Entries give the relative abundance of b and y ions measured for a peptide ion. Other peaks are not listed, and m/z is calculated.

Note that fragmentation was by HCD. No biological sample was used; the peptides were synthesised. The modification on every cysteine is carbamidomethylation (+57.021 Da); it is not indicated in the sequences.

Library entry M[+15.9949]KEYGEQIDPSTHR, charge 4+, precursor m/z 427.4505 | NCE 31
156.593 1 y2 2+
175.119 22 y1
207.116 6 y3 2+
238.117 1 y6 3+
250.632 2 y4 2+
276.138 8 b2
299.159 100 y5 2+
312.178 15 y2
356.672 17 y6 2+
377.657 2 b6 2+
405.180 10 b3
413.226 30 y3
441.687 1 b7 2+
500.258 45 y4
568.244 2 b4
597.310 76 y5
625.265 12 b5
712.337 17 y6
754.308 8 b6
825.421 2 y7
882.366 4 b7

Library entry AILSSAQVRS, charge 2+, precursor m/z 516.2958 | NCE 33
106.050 1 y1
185.128 57 b2
262.151 5 y2
280.661 1 y5 2+
298.213 9 b3
324.177 1 y6 2+
361.219 6 y3
367.693 1 y7 2+
385.245 2 b4
424.235 3 y8 2+
489.278 10 y4
560.315 17 y5
647.347 43 y6
734.379 100 y7
847.463 85 y8
960.547 1 y9

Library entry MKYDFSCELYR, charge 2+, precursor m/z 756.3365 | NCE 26
175.119 6 y1
260.143 46 b2
338.182 6 y2
423.206 21 b3
451.266 5 y3
538.233 15 b4
580.309 4 y4
626.769 2 y9 2+
685.301 8 b5
690.816 39 y10 2+
740.340 10 y5
772.333 3 b6
827.372 28 y6
932.364 1 b7
974.440 32 y7
1061.407 2 b8
1089.467 40 y8
1174.491 4 b9
1252.530 100 y9
1337.554 2 b10
1380.625 3 y10

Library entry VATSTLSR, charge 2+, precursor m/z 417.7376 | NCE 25
171.113 37 b2
175.119 2 y1
238.645 1 y4 2+
262.151 4 y2
272.160 5 b3
282.161 1 y5 2+
332.685 6 y6 2+
359.193 31 b4
368.203 1 y7 2+
375.235 6 y3
476.283 17 y4
563.315 28 y5
664.362 100 y6
735.400 34 y7

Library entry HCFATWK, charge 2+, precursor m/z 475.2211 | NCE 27
147.113 57 y1
258.605 1 b4 2+
298.097 64 b2
309.129 1 b5 2+
333.192 34 y2
402.168 1 b6 2+
406.692 4 y6 2+
434.240 16 y3
445.165 13 b3
505.277 10 y4
516.202 23 b4
617.250 43 b5
652.345 47 y5
803.329 20 b6
812.376 100 y6

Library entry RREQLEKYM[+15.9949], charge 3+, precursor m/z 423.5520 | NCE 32
157.108 1 b2 2+
166.053 31 y1
221.630 3 b3 2+
285.659 6 b4 2+
313.210 2 b2
329.117 8 y2
342.201 4 b5 2+
406.722 31 b6 2+
442.252 4 b3
457.212 2 y3
470.770 100 b7 2+
552.301 8 b8 2+
586.254 5 y4
812.437 5 b6

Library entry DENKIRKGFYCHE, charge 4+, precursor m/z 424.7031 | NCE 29
148.060 40 y1
223.079 1 y3 2+
245.077 14 b2
285.119 18 y2
304.610 6 y4 2+
359.120 1 b3
363.533 4 b9 3+
366.171 2 y8 3+
378.145 2 y5 2+
378.704 1 b6 2+
403.866 8 y9 3+
417.888 2 b10 3+
442.751 2 b7 2+
445.150 36 y3
446.564 11 y10 3+
470.703 1 y7 2+
471.262 4 b8 2+
484.579 100 y11 3+
516.917 14 b12 3+
527.593 28 y12 3+
544.796 7 b9 2+
548.753 5 y8 2+
605.295 19 y9 2+
608.213 14 y4
626.328 2 b10 2+
669.343 4 y10 2+
706.343 9 b11 2+
726.364 2 y11 2+
755.282 1 y5
812.303 2 y6

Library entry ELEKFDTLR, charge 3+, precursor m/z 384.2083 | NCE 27
144.605 1 y2 2+
175.119 32 y1
195.129 5 y3 2+
243.134 3 b2
288.203 53 y2
326.177 5 y5 2+
389.251 97 y3
390.224 37 y6 2+
454.745 18 y7 2+
504.278 73 y4
511.287 5 y8 2+
651.346 100 y5
779.441 4 y6

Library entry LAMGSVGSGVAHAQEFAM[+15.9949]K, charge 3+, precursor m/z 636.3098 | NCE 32
147.113 19 y1
185.128 100 b2
294.148 30 y2
316.169 4 b3
365.185 22 y3
373.190 6 b4
385.181 1 y6 2+
460.222 2 b5
489.229 12 y8 2+
512.254 18 y4
524.748 11 y9 2+
574.282 4 y10 2+
602.793 15 y11 2+
616.312 1 b7
633.817 5 b14 2+
641.296 12 y5
646.309 21 y12 2+
674.819 100 y13 2+
724.354 39 y14 2+
767.870 29 y15 2+
769.355 13 y6
796.380 88 y16 2+
807.391 1 b17 2+
840.392 29 y7
861.901 43 y17 2+
897.419 18 y18 2+
977.451 29 y8
1048.488 29 y9
1138.567 3 b13
1147.556 4 y10
1204.578 8 y11
1266.626 2 b14
1291.610 4 y12
1348.631 14 y13

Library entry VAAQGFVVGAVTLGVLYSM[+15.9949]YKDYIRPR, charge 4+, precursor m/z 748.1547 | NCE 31
171.113 43 b2
175.119 4 y1
242.150 15 b3
272.172 6 y2
352.714 5 y5 2+
370.208 13 b4
427.230 3 b5
474.275 4 y7 2+
540.945 5 y12 3+
574.298 17 b6
592.975 5 y14 3+
629.324 3 y9 2+
630.670 9 y15 3+
664.352 10 y16 3+
672.840 9 y10 2+
673.367 21 b7
697.375 5 y17 3+
704.420 13 y5
721.054 2 y18 3+
740.061 8 y19 3+
754.372 29 y11 2+
772.435 9 b8
773.084 9 y20 3+
806.107 3 y21 3+
810.914 28 y12 2+
819.447 2 y6
829.457 12 b9
860.448 16 y13 2+
888.959 100 y14 2+
900.494 18 b10
945.501 29 y15 2+
996.025 49 y16 2+
999.562 5 b11
1045.559 17 y17 2+
1081.077 9 y18 2+
1100.610 4 b12
1109.588 49 y19 2+
1110.605 47 y8
1159.122 25 y20 2+
1208.656 7 y21 2+
1310.701 3 y23 2+

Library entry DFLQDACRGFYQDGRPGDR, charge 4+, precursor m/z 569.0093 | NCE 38
175.119 45 y1
222.614 4 y4 2+
263.103 22 b2
329.175 100 y6 2+
386.688 12 y7 2+
444.220 16 y4
450.718 3 y8 2+
504.245 51 b4
532.249 4 y9 2+
552.255 21 y14 3+
590.597 19 y15 3+
619.272 67 b5
633.283 33 y16 3+
634.294 12 y11 2+
657.343 3 y6
670.978 33 y17 3+

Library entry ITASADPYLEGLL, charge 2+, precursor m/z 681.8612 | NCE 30
132.102 68 y1
215.139 53 b2
245.186 51 y2
302.207 15 y3
373.208 7 b4
431.250 15 y4
444.245 10 b5
544.334 7 y5
559.272 46 b6
656.325 17 b7
804.450 23 y7
819.388 100 b8
932.472 41 b9
1061.515 11 b10
1118.536 74 b11